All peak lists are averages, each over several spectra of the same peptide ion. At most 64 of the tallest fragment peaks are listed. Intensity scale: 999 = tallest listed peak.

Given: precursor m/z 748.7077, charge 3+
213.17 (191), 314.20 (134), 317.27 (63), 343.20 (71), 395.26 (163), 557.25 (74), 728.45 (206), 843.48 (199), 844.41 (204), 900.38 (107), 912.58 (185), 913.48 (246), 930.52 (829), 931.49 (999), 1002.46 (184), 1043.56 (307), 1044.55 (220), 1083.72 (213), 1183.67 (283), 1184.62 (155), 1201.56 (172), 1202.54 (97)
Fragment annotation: y7 at 728.45, y8 at 843.48, y9 at 930.52, y10 at 1043.56, b2 at 213.17, b10 at 931.49, b11 at 1002.46, b13 at 1201.56, b18++ at 900.38, y9-H2O at 912.58, b13-H2O at 1183.67, a4 at 343.20, b10-H2O or y9-NH3 at 913.48, y10 13C at 1044.55, b13-H2O 13C at 1184.62, b13 13C at 1202.54
Top candidate: VIGTATSEN[Deamidated]GAQAISDYL[Label:13C(6)]GANGK
Chance of being right: 85%
Could also be: anything else, probability 15%
Calculated monoisotopic mass: 2243.1013 Da; Matched intensity: 84%

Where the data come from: Taxon: Escherichia coli. Precursor fragmentation: HCD. Fragment tolerance: 0.5 m/z.